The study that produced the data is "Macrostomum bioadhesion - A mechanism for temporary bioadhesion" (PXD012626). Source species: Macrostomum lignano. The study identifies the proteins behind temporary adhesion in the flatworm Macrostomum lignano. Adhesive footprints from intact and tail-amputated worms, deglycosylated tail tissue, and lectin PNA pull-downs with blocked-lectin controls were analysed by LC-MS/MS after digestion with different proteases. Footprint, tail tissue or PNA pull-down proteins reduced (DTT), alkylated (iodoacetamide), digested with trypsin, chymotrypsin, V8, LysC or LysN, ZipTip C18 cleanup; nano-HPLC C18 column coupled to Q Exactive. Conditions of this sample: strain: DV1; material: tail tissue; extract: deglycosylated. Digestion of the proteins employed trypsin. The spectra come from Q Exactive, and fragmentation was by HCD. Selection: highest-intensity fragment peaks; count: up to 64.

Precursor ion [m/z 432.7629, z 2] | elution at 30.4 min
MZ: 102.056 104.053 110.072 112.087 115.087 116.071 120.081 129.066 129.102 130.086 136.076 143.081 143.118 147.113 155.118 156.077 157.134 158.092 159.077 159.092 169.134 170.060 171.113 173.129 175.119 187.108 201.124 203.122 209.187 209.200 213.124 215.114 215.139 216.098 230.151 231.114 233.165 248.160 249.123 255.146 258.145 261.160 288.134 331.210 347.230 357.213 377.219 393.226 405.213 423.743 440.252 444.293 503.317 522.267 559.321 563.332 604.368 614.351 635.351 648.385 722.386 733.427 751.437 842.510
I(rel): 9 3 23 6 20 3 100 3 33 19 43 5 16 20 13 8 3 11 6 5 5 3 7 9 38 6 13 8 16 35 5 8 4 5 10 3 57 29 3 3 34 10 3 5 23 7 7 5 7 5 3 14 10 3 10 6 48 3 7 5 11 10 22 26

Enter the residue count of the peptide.
A total of 8 residues.

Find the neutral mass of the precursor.
The neutral mass is 863.511 Da, from (m/z − 1.00728) × 2.

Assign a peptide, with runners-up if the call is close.
IFTGVVTK
Confidence in the match: firm, 99%

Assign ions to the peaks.
120.081 imm F, 129.102 y1-H2O, 130.086 y1-NH3, 147.113 y1, 159.077 int. TG, 173.129 int. VT-CO, 201.124 int. VT, 215.139 y4-NH3 2+, 230.151 y2-H2O, 231.114 int. FT-H2O, 233.165 a2, 248.160 y2, 249.123 int. FT, 258.145 int. TGV, 261.160 b2, 347.230 y3, 357.213 int. TGVV, 405.213 int. FTGV, 503.317 y5, 604.368 y6, 733.427 y7-H2O, 751.437 y7